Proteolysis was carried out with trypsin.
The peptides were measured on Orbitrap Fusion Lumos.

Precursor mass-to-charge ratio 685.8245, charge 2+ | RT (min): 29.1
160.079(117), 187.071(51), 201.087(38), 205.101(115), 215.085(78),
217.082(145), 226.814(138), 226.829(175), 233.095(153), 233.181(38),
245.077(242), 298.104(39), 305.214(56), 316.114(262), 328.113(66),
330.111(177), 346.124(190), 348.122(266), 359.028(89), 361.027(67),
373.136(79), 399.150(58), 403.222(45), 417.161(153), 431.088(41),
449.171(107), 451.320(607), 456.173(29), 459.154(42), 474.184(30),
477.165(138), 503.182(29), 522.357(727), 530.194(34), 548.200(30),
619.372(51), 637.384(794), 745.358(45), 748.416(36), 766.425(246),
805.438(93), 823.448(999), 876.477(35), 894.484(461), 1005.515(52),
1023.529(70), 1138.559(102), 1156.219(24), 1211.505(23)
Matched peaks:
y1 +K[TMTpro] 451.320
y2 +A 522.357
y3 +D 637.384
y4 +E 766.425
y5 +G 823.448
y6 +A 894.484
y7 +E 1023.529
y8 +D 1138.559
b2 +MT 233.095
b3 +D 348.122
b4 +E 477.165
b5 +A 548.200
y3-H2O 619.372
y4-H2O 748.416
y5-H2O 805.438
y5-H2O^2 403.222
y6-H2O 876.477
y7-H2O 1005.515
b2-H2O 215.085
b3-H2O 330.111
b4-H2O 459.154
b5-H2O 530.194
a2 205.101
a4 449.171
GE internal 187.071
EA internal 201.087
TD internal 217.082
DE internal 245.077
DEA-H2O internal 298.104
DEA internal 316.114
TDE-H2O internal 328.113
TDE internal 346.124
DEAG internal 373.136
TDEA internal 417.161
whole tag 305.214
Leading candidate: MTDEAGEDAK[TMTpro] - firm
Modified residues: a TMTpro tag on K10
Precursor mass error: -0.8 ppm
Intensity explained: 88%
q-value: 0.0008
Neutral mass: 1369.634 Da
Order not fixed by the main ion series: M1-T2